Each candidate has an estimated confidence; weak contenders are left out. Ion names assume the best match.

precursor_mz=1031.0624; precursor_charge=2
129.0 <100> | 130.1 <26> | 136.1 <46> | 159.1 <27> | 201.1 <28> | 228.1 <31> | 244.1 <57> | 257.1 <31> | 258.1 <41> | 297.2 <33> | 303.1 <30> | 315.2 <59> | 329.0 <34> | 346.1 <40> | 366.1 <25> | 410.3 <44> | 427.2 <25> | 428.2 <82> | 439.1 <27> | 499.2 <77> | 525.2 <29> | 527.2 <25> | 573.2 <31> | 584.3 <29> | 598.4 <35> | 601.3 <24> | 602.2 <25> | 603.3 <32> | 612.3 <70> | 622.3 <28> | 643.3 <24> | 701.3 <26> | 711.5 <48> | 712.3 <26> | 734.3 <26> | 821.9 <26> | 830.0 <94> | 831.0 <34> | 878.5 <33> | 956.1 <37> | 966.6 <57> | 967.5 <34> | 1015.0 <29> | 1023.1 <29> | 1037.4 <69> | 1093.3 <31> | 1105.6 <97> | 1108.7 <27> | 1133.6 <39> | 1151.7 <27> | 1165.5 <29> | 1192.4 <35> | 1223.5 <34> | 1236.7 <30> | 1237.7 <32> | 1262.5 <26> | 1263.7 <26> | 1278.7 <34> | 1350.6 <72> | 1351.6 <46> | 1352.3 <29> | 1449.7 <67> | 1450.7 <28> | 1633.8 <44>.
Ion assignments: 346.1 (y3), 573.2 (y5), 701.3 (y6), 525.2 (y9 2+), 1105.6 (y10), 1236.7 (y11), 1350.6 (y12), 1449.7 (y13), 1633.8 (y15), 315.2 (b3), 428.2 (b4), 499.2 (b5), 612.3 (b6), 711.5 (b7), 129.0 (y1-H2O), 257.1 (y2-H2O), 427.2 (y4-H2O), 159.1 (a2), 584.3 (a6), 1351.6 (y12 isotope), 1450.7 (y13 isotope)
Putative IDs:
1. ADKIAIVNMGSLFQQVAQK	0.99
Formula: C91H153N25O27S | Error: +0.7 ppm | Explained intensity: 42% | Backbone bonds with an ion: 11 of 18 | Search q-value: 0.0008 | Measured neutral mass: 2060.110 Da | Stretches of unproven order: A1-K3, S11-F13, Q15-V16, A17-K19

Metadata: For digestion, trypsin was used. Tandem mass spectra were obtained on Orbitrap Fusion by means of HCD fragmentation. MS2 resolution: low (0.5 m/z tolerance).